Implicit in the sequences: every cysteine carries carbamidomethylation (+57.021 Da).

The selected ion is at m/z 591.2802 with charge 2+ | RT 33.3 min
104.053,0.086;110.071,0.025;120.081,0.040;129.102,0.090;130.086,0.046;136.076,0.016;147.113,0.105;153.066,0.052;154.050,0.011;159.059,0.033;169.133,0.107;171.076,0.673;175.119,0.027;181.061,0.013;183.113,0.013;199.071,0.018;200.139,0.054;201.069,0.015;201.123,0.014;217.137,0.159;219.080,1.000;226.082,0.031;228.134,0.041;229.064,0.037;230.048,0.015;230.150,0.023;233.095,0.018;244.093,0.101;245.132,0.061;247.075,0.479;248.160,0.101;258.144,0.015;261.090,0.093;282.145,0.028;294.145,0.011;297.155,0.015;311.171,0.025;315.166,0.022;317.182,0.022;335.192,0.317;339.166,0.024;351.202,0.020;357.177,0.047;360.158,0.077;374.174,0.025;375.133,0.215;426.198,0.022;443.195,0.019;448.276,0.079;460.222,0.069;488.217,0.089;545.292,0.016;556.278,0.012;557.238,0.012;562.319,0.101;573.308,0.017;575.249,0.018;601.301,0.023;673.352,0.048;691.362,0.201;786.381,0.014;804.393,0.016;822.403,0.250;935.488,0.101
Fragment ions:
104.053 → imm M
129.102 → y(1)-18
130.086 → y(1)-17
147.113 → y(1)
183.113 → internal IS-18
200.139 → internal NI-28
201.123 → internal IS
217.137 → internal ML-28
219.080 → a(2)
226.082 → internal EN-18
228.134 → internal NI
229.064 → b(2)-18
230.150 → y(2)-18
233.095 → internal ME-28
244.093 → internal EN
245.132 → internal ML
247.075 → b(2)
248.160 → y(2)
261.090 → internal ME
297.155 → internal NIS-18
315.166 → internal NIS
317.182 → y(3)-18
335.192 → y(3)
339.166 → internal ENI-18
357.177 → internal ENI
360.158 → b(3)
374.174 → internal LME
375.133 → internal MEN
448.276 → y(4)
488.217 → internal LMEN
545.292 → y(5)-17
562.319 → y(5)
673.352 → y(6)-18
691.362 → y(6)
804.393 → y(7)-18
822.403 → y(7)
935.488 → y(8)
First choice: DMLMENISTK
Confidence: very strong, 99%
Also possible: none
Modifications: none
Molecular formula: C48H84N12O18S2
Mass error: -0.8 ppm
Intensity explained: 76%
Neutral mass: 1180.546 Da
Residues the ladder does not order: D1-M2

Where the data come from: In terms of species, the sample is from Homo sapiens. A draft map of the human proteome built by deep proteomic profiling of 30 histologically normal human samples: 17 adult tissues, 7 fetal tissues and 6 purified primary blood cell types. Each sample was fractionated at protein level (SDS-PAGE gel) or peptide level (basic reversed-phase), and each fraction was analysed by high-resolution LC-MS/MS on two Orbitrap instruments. The sample: clinical group: histologically normal; time: adult; material: monocytes; extract: basic reversed-phase peptide fractionation; method: basic reversed-phase fractionation, LTQ Orbitrap Velos; fraction: 16. Fragmentation by HCD.